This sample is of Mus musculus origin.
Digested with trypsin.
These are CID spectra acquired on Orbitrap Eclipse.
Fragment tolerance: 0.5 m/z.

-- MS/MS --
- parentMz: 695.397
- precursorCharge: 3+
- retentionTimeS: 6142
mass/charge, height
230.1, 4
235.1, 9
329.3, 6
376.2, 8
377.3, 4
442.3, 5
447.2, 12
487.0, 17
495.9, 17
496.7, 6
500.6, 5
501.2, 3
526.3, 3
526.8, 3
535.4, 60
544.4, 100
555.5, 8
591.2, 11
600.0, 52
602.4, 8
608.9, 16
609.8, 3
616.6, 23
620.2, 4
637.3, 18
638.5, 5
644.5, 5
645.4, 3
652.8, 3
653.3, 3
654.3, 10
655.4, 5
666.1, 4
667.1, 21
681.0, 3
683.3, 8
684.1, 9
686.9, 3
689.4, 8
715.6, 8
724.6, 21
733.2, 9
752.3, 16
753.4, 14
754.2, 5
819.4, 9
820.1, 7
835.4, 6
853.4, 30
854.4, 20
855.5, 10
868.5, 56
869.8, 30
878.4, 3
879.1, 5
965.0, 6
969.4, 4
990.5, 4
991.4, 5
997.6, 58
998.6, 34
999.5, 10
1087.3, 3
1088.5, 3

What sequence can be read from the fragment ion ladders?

In neutral form, the 3+ precursor at m/z 695.397 has a mass of 2083.169 Da.

y series, read from the C-terminus, beginning at water plus a proton (19.018):
y1 376.2: +357.2 = K(+229.16)
y2 447.2: +71.0 = A
y ion 637.3: +190.1 = an unresolved gap
y ion 752.3: +115.0 = D
y ion 853.4: +101.1 = T
y ion 990.5: +137.1 = H
From the last y ion to the whole peptide (MH+): 1093.7 = an unresolved gap

Start at 1.007 (a proton) and follow the b series from the N-terminus:
b1 329.3: +328.3 = V with the terminal +229.16
b2 442.3: +113.0 = L/I
b3 555.5: +113.2 = L/I
b4 654.3: +98.8 = V
b6 868.5: +214.2 = possibly D + V, or L/I + T (order not shown)
b7 997.6: +129.1 = E

Between the cleavages of b 997.6 and y 990.5, by the precursor mass: 97.1 = P

Reading, N- to C-terminus: (tmt)-VLLV<gap 214.2>EPHTD<gap 190.1>AK(tmt) (unresolved stretches are given as masses). L is written for L/I.

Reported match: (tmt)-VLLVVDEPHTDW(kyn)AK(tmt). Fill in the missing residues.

214.2 = VD (calculated 214.095)
190.1 = W(kyn) (calculated 190.074)
Calculated mass 2083.172 Da; observed 2083.169 Da.

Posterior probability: 90%
Assigned peaks: 544.4 y(7)^2; 535.4 y(7)-H2O^2; 997.6 b(7); 868.5 b(6); 998.6 b(7)+i; 853.4 y(5); 616.6 b(9)^2; 724.6 b(11)^2; 667.1 b(10)^2; 854.4 y(5)+i; 637.3 y(3); 495.9 y(6)^2; 608.9 y(8)^2; 752.3 y(4); 447.2 y(2); 654.3 b(4); 819.4 b(12)^2; 376.2 y(1); 555.5 b(3); 835.4 y(5)-H2O; 329.3 b(1); 638.5 y(3)+i; 442.3 b(2); 655.4 b(4)+i; 990.5 y(6); 878.4 y(13)^2